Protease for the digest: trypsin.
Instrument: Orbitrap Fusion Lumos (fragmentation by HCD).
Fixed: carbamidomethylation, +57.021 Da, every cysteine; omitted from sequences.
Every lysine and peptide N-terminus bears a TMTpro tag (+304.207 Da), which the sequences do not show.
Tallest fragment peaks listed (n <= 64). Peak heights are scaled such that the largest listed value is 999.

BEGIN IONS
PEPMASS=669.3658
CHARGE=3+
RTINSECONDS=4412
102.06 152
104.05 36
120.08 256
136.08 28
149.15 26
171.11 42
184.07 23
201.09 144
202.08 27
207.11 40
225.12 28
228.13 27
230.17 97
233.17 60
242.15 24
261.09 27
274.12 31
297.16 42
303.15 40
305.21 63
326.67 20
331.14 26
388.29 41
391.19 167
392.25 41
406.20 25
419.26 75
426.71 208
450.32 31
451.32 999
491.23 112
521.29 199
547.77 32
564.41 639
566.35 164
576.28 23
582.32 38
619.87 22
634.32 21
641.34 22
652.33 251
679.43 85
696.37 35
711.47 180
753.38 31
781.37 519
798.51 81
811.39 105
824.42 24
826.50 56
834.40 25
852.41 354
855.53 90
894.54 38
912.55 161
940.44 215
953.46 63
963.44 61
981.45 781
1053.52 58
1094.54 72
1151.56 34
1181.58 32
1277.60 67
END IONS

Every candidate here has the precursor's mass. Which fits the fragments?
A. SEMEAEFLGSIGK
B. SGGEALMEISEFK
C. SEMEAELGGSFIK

Candidate C. The b and y ions that match come to 7 for A, 2 for B and 14 for C.

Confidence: 0.99
Peak identities: 451.32 (y1), 981.45 (b6), 564.41 (y2), 781.37 (b4), 852.41 (b5), 120.08 (immonium F), 652.33 (b3), 521.29 (b2), 711.47 (y3), 912.55 (y6), 102.06 (immonium E), 201.09 (internal-EA), 855.53 (y5), 798.51 (y4), 419.26 (y5-H2O(2+)), 1094.54 (b7), 1277.60 (b10-H2O), 953.46 (a6), 305.21 (whole tag), 963.44 (b6-H2O), 171.11 (internal-LG), 392.25 (b1), 894.54 (y6-H2O), 104.05 (immonium M), 1151.56 (b8), 753.38 (a4), 202.08 (internal-GGS), 228.13 (internal-LGG), 261.09 (internal-EM), 834.40 (b5-H2O), 824.42 (a5), 184.07 (internal-GGS-H2O), 634.32 (b3-H2O)
Likely interfering peptide: NYNDELQFLDK, 3+, precursor 669.70. Ions: 566.35 (y2), 582.32 (b2), 679.43 (y3), 696.37 (b3), 811.39 (b4), 826.50 (y4), 940.44 (b5), 1053.52 (b6), 1181.58 (b7)